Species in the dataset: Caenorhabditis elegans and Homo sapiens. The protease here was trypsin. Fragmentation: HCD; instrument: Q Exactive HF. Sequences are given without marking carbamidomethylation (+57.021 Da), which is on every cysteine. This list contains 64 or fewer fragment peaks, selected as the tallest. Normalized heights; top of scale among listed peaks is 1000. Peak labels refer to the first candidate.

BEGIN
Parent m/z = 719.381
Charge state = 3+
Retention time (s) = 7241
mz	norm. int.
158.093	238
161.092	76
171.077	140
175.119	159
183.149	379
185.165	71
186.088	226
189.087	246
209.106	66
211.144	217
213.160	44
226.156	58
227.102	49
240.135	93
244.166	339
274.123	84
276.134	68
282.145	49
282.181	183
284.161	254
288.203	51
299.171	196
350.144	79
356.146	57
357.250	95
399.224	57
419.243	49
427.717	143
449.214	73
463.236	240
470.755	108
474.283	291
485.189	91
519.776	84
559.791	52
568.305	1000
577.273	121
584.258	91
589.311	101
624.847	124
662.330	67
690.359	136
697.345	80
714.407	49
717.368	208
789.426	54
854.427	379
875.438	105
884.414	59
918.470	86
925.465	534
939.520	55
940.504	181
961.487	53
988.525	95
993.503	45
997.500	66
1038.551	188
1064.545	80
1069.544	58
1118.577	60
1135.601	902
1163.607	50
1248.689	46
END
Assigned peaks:
  244.166 y2
  357.250 y3
  714.407 y6
  940.504 y8
  470.755 y8++
  1069.544 y9
  186.088 b2
  299.171 b3
  875.438 b8
  988.525 b9
  226.156 y2-H2O
  282.145 b3-NH3
  158.093 a2
Possible identities:
#1 NALPDHVQIVEPQ(+0.98)EEVLPK, 95%
Elemental formula: C96H154N24O32
Intensity explained: 18%
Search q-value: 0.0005
From protein: Small ribosomal subunit protein uS3 (rps-3, P48152)
Residues: 204-222
Protein's organism: Caenorhabditis elegans
Residues the ladder does not order: N1-A2, P4-Q8, P12-Q13, E14-V16, P18-K19